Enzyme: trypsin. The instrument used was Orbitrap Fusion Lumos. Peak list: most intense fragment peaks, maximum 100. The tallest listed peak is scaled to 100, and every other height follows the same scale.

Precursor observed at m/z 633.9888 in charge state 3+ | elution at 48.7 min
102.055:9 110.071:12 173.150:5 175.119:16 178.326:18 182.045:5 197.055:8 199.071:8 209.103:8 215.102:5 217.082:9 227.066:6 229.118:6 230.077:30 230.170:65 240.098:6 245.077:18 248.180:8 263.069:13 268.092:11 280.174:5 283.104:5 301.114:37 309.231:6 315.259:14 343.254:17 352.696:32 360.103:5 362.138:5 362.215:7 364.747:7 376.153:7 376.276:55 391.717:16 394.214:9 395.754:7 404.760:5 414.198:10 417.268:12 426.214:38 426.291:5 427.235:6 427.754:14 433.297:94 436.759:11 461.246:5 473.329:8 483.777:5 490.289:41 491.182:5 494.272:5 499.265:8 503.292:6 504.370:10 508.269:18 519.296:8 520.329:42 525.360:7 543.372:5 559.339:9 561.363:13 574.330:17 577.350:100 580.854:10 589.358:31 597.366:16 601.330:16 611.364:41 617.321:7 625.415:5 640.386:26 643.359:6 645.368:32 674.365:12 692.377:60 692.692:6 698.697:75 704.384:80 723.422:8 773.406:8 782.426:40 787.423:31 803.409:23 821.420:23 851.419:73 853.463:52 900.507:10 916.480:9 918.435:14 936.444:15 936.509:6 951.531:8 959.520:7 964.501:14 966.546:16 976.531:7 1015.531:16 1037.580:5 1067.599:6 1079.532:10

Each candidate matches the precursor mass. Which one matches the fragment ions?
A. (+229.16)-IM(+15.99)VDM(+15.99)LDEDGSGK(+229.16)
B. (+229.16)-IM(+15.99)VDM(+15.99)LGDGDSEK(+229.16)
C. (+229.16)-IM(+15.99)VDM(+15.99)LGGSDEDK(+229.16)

Answer A: (+229.16)-IM(+15.99)VDM(+15.99)LDEDGSGK(+229.16).

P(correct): 0.99
Fragment annotation: 376.276 -> y1 +K(+229.16) | 433.297 -> y2 +G | 520.329 -> y3 +S | 577.350 -> y4 +G | 692.377 -> y5 +D | 821.420 -> y6 +E | 936.444 -> y7 +D | 343.254 -> b1 +(+229.16)-I | 490.289 -> b2 +M(+15.99) | 589.358 -> b3 +V | 704.384 -> b4 +D | 851.419 -> b5 +M(+15.99) | 964.501 -> b6 +L | 1079.532 -> b7 +D | 559.339 -> y4-H2O | 280.174 -> y4-H2O++ | 674.365 -> y5-H2O | 803.409 -> y6-H2O | 918.435 -> y7-H2O | 426.291 -> b2-CH4SO | 525.360 -> b3-CH4SO | 640.386 -> b4-CH4SO | 787.423 -> b5-CH4SO | 900.507 -> b6-CH4SO | 1015.531 -> b7-CH4SO | 315.259 -> a1 | 561.363 -> a3 | 936.509 -> a6 | 215.102 -> internal VD | 217.082 -> internal DE-CO | 227.066 -> internal DE-H2O | 229.118 -> internal LD | 245.077 -> internal DE | 263.069 -> internal DM(+15.99) | 360.103 -> internal DED | 362.138 -> internal M(+15.99)VD | 376.153 -> internal DM(+15.99)L | 491.182 -> internal DM(+15.99)LD | 102.055 -> Imm-E | 230.170 -> cleaved tag